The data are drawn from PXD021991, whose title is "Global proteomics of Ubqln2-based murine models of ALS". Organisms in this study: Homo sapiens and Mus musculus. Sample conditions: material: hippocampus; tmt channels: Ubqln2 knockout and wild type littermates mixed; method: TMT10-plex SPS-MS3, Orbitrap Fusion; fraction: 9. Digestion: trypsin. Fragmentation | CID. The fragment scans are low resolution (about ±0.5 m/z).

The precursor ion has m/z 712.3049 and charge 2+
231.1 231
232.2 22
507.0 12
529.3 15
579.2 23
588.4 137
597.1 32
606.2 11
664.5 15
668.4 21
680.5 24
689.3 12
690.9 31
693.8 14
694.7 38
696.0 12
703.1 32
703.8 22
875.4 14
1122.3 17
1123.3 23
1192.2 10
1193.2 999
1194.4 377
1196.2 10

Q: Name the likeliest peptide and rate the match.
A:
* (+229.16)-AEVC(+57.02)ADC(+57.02)SAPD, probability 0.99

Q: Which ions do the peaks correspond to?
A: {"231.1": "y2", "529.3": "b3", "689.3": "b4", "703.1": "prec-H2O^2", "875.4": "b6", "1123.3": "y10"}

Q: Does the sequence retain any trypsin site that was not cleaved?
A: No site was missed.

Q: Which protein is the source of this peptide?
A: ARF GTPase-activating protein GIT1 (GIT1, Q9Y2X7, Homo sapiens), residues 8 to 18 (shared; other genes: 1).

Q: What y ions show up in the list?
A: y2 and y10.